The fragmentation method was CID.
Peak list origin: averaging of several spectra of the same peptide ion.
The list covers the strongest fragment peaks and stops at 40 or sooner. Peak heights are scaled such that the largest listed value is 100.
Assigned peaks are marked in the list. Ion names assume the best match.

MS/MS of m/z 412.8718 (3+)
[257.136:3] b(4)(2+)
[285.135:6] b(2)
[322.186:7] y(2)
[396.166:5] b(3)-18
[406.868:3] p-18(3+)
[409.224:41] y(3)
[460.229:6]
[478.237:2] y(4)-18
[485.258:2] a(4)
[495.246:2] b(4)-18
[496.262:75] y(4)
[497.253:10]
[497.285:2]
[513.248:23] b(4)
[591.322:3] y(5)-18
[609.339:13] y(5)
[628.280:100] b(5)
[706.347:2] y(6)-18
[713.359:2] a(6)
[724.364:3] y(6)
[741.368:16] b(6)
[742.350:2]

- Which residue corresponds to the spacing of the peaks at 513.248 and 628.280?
  Subtraction gives 115.032, which matches the residue mass of aspartate (D) (115.027).

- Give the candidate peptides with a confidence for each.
  1. HFEVDLSSFR, 99%

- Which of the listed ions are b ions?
  b2, b4, b5 and b6.

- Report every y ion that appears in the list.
  y2, y3, y4, y5 and y6.